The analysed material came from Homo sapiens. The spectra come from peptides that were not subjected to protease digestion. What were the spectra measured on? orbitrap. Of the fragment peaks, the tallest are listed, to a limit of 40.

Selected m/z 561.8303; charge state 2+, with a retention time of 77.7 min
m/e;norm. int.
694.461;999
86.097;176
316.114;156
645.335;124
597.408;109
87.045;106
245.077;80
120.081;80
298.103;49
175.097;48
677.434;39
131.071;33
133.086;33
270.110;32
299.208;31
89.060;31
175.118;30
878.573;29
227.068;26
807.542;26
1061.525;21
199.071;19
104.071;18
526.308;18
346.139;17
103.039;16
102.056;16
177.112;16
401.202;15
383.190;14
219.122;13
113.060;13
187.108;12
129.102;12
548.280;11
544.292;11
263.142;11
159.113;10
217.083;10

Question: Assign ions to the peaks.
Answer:
mz,ion
175.118,y1 +R
597.408,y5
299.208,y5^2
694.461,y6 +P
807.542,y7 +L
245.077,b2 +ED
316.114,b3 +A
677.434,y6-NH3
227.068,b2-H2O
298.103,b3-H2O
102.056,a1
217.083,a2
86.097,immonium L/I

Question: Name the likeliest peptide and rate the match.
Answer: EDALPPIVLR
How sure: 99%
Not ruled out: none in contention

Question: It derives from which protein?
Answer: Winged helix repair factor 1 (WHR1, P49842), residues 53 to 62.

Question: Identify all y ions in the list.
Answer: y1, y5, y6 and y7.

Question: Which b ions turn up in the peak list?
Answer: b2 and b3.

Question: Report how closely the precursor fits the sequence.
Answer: The theoretical value, m/z 561.8295, yields a relative error of +1.4 ppm.